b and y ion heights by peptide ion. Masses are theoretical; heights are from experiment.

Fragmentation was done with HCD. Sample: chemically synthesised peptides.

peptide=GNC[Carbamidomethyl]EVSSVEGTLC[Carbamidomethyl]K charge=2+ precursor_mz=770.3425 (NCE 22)
147.11 60 y1
172.07 30 b2
307.14 130 y2
332.10 160 b3
420.23 100 y3
461.14 210 b4
521.28 50 y4
560.21 330 b5
578.30 240 y5
647.25 90 b6
684.81 400 y12²⁺
707.34 360 y6
734.28 40 b7
741.83 20 y13²⁺
806.41 150 y7
833.35 60 b8
893.44 300 y8
962.39 60 b9
980.47 999 y9
1019.41 10 b10
1079.54 360 y10
1120.46 30 b11
1208.58 190 y11
1233.54 20 b12
1368.61 30 y12
1393.57 30 b13

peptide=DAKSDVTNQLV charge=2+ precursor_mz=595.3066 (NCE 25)
118.09 110 y1
187.07 60 b2
231.17 340 y2
315.17 30 b3
359.17 40 b7²⁺
359.23 60 y3
402.20 20 b4
416.20 200 b8²⁺
473.27 40 y4
480.23 999 b9²⁺
517.23 60 b5
536.77 380 b10²⁺
574.32 60 y5
616.29 350 b6
831.38 120 b8
959.44 639 b9
1003.54 20 y9
1072.53 70 b10

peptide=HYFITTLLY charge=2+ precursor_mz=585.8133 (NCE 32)
182.08 922 y1
295.17 569 y2
301.13 369 b2
448.20 307 b3
561.28 461 b4
662.33 184 b5
763.38 999 b6
876.46 845 b7
989.55 138 b8

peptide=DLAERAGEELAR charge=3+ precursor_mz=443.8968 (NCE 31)
175.12 50 y1
229.12 50 b2
246.16 20 y2
357.18 10 b7²⁺
359.24 30 y3
451.25 50 y8²⁺
488.28 30 y4
515.77 130 y9²⁺
551.29 999 y10²⁺
607.83 20 y11²⁺
674.35 20 y6
745.38 30 y7

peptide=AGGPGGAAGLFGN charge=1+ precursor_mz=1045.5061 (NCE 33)
129.07 10 b2
133.06 150 y1
186.09 30 b3
190.08 130 y2
283.14 609 b4
337.15 519 y3
340.16 470 b5
397.18 729 b6
468.22 999 b7
539.26 390 b8
596.28 330 b9
649.33 40 y7
706.35 30 y8
709.36 340 b10
763.37 10 y9
856.43 90 b11
860.43 190 y10
913.45 30 b12
917.45 90 y11

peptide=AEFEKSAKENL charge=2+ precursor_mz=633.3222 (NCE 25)
132.10 30 y1
201.09 430 b2
246.14 210 y2
348.16 170 b3
375.19 80 y3
395.23 40 y7²⁺
446.23 10 b8²⁺
459.75 40 y8²⁺
477.20 190 b4
503.28 90 y4
510.75 90 b9²⁺
533.28 999 y9²⁺
567.77 450 b10²⁺
574.32 100 y5
597.80 160 y10²⁺
605.29 70 b5
661.35 420 y6
692.33 80 b6
763.36 130 b7
789.45 290 y7
891.46 140 b8
918.49 190 y8
1020.50 150 b9
1065.56 200 y9

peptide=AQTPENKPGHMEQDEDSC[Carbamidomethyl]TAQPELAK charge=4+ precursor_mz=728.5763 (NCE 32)
147.11 100 y1
200.10 619 b2
218.15 150 y2
279.17 90 y5²⁺
301.15 300 b3
331.23 150 y3
343.20 20 y6²⁺
429.24 40 y8²⁺
460.28 50 y4
509.26 40 y9²⁺
527.25 20 b5
557.33 999 y5
603.26 20 b16³⁺
632.27 80 b17³⁺
641.29 10 b6
660.80 20 b12²⁺
685.39 160 y6
724.83 30 b13²⁺
756.43 330 y7
769.38 20 b7
782.35 60 b14²⁺
846.87 70 b15²⁺
857.47 310 y8
860.87 30 y15²⁺
904.38 210 b16²⁺
947.42 10 y25³⁺
947.90 80 b17²⁺
1017.50 70 y9
1027.91 40 b18²⁺
1078.44 20 b19²⁺
1104.54 20 y10
1113.95 20 b20²⁺

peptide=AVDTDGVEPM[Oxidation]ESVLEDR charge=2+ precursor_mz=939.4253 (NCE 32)
171.11 212 b2
175.12 223 y1
286.14 223 b3
290.15 188 y2
387.19 106 b4
419.19 153 y3
502.21 82 b5
532.27 212 y4
546.26 200 y9²⁺
559.24 223 b6
631.34 82 y5
658.30 94 b7
718.37 223 y6
787.35 59 b8
847.42 129 y7
994.45 47 y8
1091.50 999 y9
1220.55 576 y10
1319.61 71 y11
1376.64 188 y12
1491.66 94 y13
1592.71 24 y14
1707.74 24 y15

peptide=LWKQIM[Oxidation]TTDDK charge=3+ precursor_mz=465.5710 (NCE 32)
147.11 340 y1
262.14 999 y2
300.17 180 b2
377.17 180 y3
428.27 20 b3
478.21 220 y4
548.27 629 y9²⁺
556.32 130 b4
579.26 380 y5
641.31 260 y10²⁺
669.41 40 b5
726.30 180 y6
839.38 200 y7
967.44 290 y8
1095.54 40 y9

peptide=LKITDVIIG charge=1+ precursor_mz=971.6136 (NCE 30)
189.12 20 y2
242.19 330 b2
302.21 30 y3
355.27 320 b3
456.32 120 b4
571.34 420 b5
670.41 999 b6
783.50 979 b7
896.58 400 b8

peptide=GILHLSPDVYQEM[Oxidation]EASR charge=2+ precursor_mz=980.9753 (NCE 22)
175.12 30 y1
333.19 70 y3
421.26 410 b4
462.23 40 y4
534.34 999 b5
609.27 60 y5
621.37 889 b6
738.31 60 y6
833.45 150 b8
839.38 609 y14²⁺
895.92 330 y15²⁺
932.52 170 b9
1029.43 100 y8
1095.58 50 b10
1128.50 120 y9
1340.58 779 y11
1427.61 759 y12
1540.69 300 y13

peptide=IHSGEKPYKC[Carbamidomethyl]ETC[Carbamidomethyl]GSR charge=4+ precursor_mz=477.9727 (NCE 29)
175.12 60 y1
240.11 70 y4²⁺
251.15 490 b2
319.17 420 y3
338.18 70 b3
419.85 440 y10³⁺
477.56 200 b12³⁺
479.20 519 y4
499.21 90 y8²⁺
524.25 210 b5
553.58 999 y14³⁺
580.25 240 y5
580.74 130 y9²⁺
599.27 470 y15³⁺
629.27 849 y10²⁺
652.34 70 b6
693.32 90 y11²⁺
709.29 120 y6
829.87 120 y14²⁺
869.32 190 y7

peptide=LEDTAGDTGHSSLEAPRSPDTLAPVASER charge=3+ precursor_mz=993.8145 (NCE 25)
175.12 140 y1
243.13 170 b2
358.16 170 b3
459.21 150 b4
530.25 230 b5
578.30 20 y11²⁺
587.27 50 b6
658.35 120 y6
699.87 30 y13²⁺
702.29 290 b7
729.39 40 y7
748.40 589 y14²⁺
783.92 999 y15²⁺
803.34 70 b8
848.44 250 y16²⁺
860.36 70 b9
869.41 60 b17²⁺
904.98 140 y17²⁺
912.92 100 b18²⁺
943.52 360 y9
948.49 340 y18²⁺
992.01 749 y19²⁺
997.42 260 b10
1018.96 500 b20²⁺
1060.54 300 y20²⁺
1069.49 50 b21²⁺
1084.45 100 b11
1089.05 539 y21²⁺
1126.03 60 b22²⁺
1139.57 799 y22²⁺
1155.60 50 y11
1161.55 130 b23²⁺
1171.49 60 b12
1197.09 689 y23²⁺
1225.60 909 y24²⁺
1242.63 40 y12
1261.12 370 y25²⁺
1284.57 60 b13
1311.64 80 y26²⁺
1369.15 160 y27²⁺
1403.16 50 b28²⁺
1413.61 240 b14
1484.65 130 b15

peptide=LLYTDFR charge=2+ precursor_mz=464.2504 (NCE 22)
227.18 310 b2
322.19 120 y2
351.17 70 y5²⁺
390.24 20 b3
407.71 20 y6²⁺
437.21 30 y3
538.26 140 y4
701.33 999 y5
814.41 110 y6